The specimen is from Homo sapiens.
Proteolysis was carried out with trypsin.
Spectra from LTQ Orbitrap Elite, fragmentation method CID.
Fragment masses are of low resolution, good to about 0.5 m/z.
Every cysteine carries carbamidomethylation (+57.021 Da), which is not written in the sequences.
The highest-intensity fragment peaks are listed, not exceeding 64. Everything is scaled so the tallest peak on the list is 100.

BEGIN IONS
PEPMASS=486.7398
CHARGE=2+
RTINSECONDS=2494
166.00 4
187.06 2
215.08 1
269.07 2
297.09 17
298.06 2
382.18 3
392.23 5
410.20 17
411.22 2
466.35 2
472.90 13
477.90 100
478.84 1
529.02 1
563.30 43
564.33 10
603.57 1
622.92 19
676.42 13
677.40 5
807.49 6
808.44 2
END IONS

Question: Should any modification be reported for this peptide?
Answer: Yes; formylation on the N-terminus.

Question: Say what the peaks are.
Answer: {"563.30": "y5", "676.42": "y6", "807.49": "y7", "166.00": "b1", "297.09": "b2", "410.20": "b3", "392.23": "b3-H2O", "382.18": "a3", "477.90": "prec-H2O++", "411.22": "b3 M+1", "564.33": "y5 M+1", "677.40": "y6 M+1", "808.44": "y7 M+1"}

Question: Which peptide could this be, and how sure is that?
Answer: (fo)-HMLPSGFR [0.85]; alternatively something unlisted [0.15]